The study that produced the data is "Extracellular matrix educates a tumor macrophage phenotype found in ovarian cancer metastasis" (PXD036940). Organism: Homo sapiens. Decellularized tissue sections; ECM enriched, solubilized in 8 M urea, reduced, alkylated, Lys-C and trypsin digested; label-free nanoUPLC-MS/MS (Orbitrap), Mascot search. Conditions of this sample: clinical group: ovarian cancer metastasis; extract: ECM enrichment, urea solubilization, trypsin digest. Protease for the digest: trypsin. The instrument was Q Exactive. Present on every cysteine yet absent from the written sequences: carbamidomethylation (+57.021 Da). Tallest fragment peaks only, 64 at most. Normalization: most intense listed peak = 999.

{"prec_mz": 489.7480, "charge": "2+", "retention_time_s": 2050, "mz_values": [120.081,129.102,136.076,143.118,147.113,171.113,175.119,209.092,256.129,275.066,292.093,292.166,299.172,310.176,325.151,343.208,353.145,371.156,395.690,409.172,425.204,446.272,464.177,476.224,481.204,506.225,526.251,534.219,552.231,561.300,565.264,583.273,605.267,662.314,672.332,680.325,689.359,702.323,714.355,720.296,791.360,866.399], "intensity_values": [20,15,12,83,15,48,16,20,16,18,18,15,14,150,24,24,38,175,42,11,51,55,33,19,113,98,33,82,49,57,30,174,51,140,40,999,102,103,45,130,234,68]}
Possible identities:
- GLQPGTDYK: confident, 99%
Mods: none
Calculated mass: 977.4818 Da
Precursor mass error: -0.4 ppm
Backbone bonds with an ion: 7 of 8
From protein: Fibronectin (FN1, P02751)
Position in protein: 1963-1971
Measured neutral mass: 977.481 Da
Termini: one end was not made by the enzyme
Order not shown by the fragments: G1-L2
Fragment ions:
ion	m/z
y(1)-H2O	129.10
Y immonium	136.08
a(2)	143.12
y(1)	147.11
b(2)	171.11
int PGT	256.13
y(2)-H2O	292.17
b(3)	299.17
y(2)	310.18
int PGTD	371.16
y(7)-H2O++	395.69
y(3)	425.20
y(4)	526.25
int PGTDY	534.22
y(5)-H2O	565.26
y(5)	583.27
y(6)-H2O	662.31
y(6)	680.33
y(7)-NH3	791.36